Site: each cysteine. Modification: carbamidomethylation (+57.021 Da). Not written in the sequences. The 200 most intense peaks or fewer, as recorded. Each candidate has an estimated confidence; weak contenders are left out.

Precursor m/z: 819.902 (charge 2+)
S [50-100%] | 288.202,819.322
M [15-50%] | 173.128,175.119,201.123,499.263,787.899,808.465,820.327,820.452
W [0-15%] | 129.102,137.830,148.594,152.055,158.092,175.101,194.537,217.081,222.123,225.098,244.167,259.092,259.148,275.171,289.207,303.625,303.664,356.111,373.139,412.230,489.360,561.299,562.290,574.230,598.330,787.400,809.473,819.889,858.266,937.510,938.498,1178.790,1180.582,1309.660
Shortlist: {"SLEEDQEPIVSHQK": 0.99}
PTMs: none; Formula: C69H111N19O27; Calculated mass: 1637.7897 Da; Cleavages seen: 9 of 13; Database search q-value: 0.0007; Measured neutral mass: 1637.789 Da
Peak annotations:
mz,ion
275.171,y2
412.230,y3
499.263,y4
598.330,y5
808.465,y7
937.510,y8
1180.582,y10
201.123,b2
574.230,b5
129.102,y1-H2O
173.128,a2
809.473,y7 13C

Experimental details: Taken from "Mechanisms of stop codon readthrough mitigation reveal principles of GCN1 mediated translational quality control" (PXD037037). Species in the dataset: Caenorhabditis elegans and Homo sapiens. Digestion: trypsin. MS instrument: Q Exactive HF | fragmentation: HCD.